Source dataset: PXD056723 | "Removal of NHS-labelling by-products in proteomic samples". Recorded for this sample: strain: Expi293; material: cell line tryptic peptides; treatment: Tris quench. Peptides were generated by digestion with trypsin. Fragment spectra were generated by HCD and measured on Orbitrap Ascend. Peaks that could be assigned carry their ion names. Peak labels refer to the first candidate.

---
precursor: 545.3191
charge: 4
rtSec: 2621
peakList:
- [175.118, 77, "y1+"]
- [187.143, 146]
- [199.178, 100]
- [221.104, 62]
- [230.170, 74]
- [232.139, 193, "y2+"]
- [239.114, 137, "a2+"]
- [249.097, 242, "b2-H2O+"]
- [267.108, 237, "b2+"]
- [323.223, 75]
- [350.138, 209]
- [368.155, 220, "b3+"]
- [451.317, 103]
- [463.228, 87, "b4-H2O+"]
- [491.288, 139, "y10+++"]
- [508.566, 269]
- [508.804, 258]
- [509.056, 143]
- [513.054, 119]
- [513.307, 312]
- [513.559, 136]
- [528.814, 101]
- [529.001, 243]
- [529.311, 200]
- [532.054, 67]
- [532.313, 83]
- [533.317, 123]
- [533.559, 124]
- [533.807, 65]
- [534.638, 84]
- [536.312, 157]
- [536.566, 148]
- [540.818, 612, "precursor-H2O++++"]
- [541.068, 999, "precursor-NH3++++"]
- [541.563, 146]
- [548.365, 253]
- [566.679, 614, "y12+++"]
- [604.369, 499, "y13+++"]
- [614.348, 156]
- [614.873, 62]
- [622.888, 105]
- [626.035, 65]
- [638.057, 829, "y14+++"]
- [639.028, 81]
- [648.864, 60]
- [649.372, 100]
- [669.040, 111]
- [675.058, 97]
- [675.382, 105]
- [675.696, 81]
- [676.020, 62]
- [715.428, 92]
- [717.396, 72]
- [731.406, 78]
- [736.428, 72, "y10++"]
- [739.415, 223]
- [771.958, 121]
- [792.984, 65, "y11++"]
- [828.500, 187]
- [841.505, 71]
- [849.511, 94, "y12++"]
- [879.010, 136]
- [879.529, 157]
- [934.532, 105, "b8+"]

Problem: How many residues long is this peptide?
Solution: It has 16 residues.

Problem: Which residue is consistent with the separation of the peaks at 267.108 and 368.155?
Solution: Spacing 101.047 -> threonine (T), residue mass 101.048.

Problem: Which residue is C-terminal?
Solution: Arginine (R)

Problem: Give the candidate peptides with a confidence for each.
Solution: (ac)-SHTILLVQPTK(tmtpro)RPEGR
Probability correct: 0.99

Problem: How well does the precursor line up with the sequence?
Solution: Referenced to the computed m/z of 545.3224, the error is -6.1 ppm.

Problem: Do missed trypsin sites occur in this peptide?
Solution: Missed sites: 1, after K11.